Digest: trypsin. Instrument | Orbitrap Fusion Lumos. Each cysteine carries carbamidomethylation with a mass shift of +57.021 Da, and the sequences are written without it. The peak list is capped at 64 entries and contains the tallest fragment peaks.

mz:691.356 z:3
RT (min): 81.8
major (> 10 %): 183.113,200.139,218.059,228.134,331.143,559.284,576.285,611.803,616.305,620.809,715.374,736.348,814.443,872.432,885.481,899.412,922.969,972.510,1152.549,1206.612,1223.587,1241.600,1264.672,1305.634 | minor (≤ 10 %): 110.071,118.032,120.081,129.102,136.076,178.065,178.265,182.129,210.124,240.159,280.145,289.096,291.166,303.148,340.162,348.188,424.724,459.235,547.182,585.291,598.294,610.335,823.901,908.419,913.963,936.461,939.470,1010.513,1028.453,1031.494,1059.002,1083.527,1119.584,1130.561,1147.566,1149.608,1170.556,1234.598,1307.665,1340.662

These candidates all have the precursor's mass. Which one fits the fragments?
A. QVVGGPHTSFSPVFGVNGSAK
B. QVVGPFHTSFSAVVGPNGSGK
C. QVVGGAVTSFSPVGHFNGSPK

Option B.

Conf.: 99%
Identified fragments: y3 = 291.17; y4 = 348.19; y6 = 559.28; y6++ = 280.15; y7 = 616.31; y8 = 715.37; y9 = 814.44; y10 = 885.48; y11 = 972.51; y12 = 1119.58; y13 = 1206.61; y14 = 1307.67; y19++ = 922.97; b2 = 228.13; y1-H2O = 129.10; y7-H2O = 598.29; y19-H2O++ = 913.96; b2-H2O = 210.12; b6-H2O = 610.34; b8-H2O++ = 424.72; b9-NH3 = 936.46; b10-NH3 = 1083.53; b11-NH3 = 1170.56; b11-H2O++ = 585.29; b12-NH3 = 1241.60; b12-H2O++ = 620.81; b13-NH3 = 1340.66; a2 = 200.14; immonium H = 110.07; immonium F = 120.08